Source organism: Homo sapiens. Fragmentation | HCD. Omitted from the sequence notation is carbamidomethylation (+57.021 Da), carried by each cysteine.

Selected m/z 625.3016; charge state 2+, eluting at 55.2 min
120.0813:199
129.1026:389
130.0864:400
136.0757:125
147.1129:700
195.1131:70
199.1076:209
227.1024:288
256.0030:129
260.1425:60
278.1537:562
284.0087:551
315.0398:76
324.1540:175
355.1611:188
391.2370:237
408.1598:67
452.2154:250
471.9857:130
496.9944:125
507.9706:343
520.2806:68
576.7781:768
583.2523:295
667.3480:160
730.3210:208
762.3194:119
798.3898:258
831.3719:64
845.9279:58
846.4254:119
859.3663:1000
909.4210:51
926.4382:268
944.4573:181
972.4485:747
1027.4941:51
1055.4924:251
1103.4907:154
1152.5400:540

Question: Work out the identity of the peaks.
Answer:
120.0813 imm. F
129.1026 y(1)-H2O
130.0864 y(1)-NH3
147.1129 y(1)
195.1131 b(2)
199.1076 int PE-CO
227.1024 int PE
260.1425 y(2)-H2O
278.1537 y(2)
324.1540 b(3)
355.1611 int PEQ
391.2370 y(3)
408.1598 int MFE
452.2154 b(4)
520.2806 y(4)
576.7781 y(9)++
583.2523 b(5)
667.3480 y(5)
730.3210 b(6)
798.3898 y(6)
831.3719 a(7)
859.3663 b(7)
909.4210 y(7)-NH3
926.4382 y(7)
944.4573 a(8)
972.4485 b(8)
1055.4924 y(8)
1103.4907 b(9)
1152.5400 y(9)

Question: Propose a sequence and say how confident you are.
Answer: PPEQMFELMK [very high]

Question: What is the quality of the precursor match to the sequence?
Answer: Compared with the calculated m/z (625.3014), the error amounts to +0.3 ppm.

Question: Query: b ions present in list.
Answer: b2, b3, b4, b5, b6, b7, b8 and b9.